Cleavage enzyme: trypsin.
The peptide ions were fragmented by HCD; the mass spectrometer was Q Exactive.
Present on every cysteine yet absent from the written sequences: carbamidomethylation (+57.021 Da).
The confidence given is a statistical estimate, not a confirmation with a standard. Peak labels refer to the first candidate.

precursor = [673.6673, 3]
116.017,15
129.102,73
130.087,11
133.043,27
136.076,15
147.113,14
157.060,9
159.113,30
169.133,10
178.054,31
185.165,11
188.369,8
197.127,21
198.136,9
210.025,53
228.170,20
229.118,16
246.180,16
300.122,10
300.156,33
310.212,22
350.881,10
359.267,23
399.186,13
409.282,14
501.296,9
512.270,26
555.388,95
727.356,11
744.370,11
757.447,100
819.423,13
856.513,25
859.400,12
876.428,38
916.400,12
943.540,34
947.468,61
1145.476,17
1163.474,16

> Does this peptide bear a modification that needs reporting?
No, nothing to report.

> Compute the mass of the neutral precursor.
2017.980 Da, found by subtracting 1.00728 from the m/z and multiplying the difference by 3.

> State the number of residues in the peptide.
It contains 18 residues.

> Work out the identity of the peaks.
147.11 y1
246.18 y2
359.27 y3
555.39 y5
757.45 y7
856.51 y8
943.54 y9
228.17 b2
744.37 b6
859.40 b7
1163.47 b10
129.10 y1-18
130.09 y1-17
727.36 b6-17
1145.48 b10-18
169.13 int. PV-28
197.13 int. PV
310.21 int. PVL
399.19 int. VSDP
409.28 int. PVLV
133.04 immonium C(cam)

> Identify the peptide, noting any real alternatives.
{"VKLCNEDGCSVSDPVLVK": "firm"}

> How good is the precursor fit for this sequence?
Expected m/z 673.6677; deviation -0.6 ppm.

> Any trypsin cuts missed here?
Yes, 1; the enzyme did not cut after K2.